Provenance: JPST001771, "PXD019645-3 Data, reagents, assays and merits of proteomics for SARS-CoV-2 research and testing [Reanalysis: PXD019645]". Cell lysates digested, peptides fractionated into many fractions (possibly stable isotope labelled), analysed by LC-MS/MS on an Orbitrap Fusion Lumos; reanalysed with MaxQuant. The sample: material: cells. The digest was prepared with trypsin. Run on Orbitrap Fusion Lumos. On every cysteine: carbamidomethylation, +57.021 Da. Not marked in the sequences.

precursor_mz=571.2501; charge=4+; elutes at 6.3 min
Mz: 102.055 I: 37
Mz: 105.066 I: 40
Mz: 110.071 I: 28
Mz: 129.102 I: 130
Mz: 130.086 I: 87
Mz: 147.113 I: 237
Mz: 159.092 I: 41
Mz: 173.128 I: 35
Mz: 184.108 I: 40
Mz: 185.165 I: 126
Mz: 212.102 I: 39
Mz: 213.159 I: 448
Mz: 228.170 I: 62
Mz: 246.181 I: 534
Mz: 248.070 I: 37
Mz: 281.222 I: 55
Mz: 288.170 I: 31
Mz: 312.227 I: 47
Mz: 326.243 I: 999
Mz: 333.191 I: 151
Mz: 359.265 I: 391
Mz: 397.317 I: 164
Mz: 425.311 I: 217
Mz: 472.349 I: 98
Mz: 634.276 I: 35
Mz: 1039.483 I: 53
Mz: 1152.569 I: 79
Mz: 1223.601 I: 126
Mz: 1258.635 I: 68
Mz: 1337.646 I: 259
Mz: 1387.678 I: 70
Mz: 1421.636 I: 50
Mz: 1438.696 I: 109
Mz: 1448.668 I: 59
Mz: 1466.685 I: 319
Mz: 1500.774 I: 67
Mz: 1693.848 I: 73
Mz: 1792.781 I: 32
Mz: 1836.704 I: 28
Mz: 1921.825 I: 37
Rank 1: LSCEELEHQHQQEADDWK
Match confidence: fairly confident, 90%
Modifications: only the fixed ones; Intensity explained: 15%; Backbone bonds with an ion: 5 of 17; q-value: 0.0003; Precursor neutral mass: 2280.971 Da
Assignments:
imm(E) 102.055
imm(H) 110.071
y1-H2O+ 129.102
y1-NH3+ 130.086
y1+ 147.113
imm(W) 159.092
a2+ 173.128
y2+ 333.191
y5+ 634.276
y14+ 1792.781
y15+ 1921.825